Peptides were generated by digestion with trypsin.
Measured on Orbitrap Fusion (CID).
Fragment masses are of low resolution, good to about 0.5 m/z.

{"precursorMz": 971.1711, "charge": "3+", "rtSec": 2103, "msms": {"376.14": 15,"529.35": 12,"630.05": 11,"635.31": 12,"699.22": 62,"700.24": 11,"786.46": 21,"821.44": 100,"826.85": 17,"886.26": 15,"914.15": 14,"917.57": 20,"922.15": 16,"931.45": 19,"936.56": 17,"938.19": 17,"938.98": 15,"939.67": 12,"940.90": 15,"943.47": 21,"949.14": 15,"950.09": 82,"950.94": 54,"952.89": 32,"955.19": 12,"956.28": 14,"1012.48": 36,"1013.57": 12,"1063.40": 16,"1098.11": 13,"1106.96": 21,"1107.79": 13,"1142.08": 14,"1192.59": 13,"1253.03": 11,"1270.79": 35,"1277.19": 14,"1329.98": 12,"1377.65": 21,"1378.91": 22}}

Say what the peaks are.
376.14 [y1], 529.35 [b2], 699.22 [y4], 700.24 [y4 isotope], 786.46 [y5], 821.44 [b10 2+], 886.26 [b11 2+], 950.09 [b12 2+], 1012.48 [y7], 1013.57 [y7 isotope], 1063.40 [b14 2+], 1098.11 [b15-H2O 2+], 1106.96 [b15 2+], 1192.59 [y17 2+], 1270.79 [y9], 1277.19 [y18 2+]

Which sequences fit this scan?
[TMT6plex]-EK[Acetyl]TPSPK[TMT6plex]EEDEEPESPPEK[TMT6plex]
Posterior probability: 99%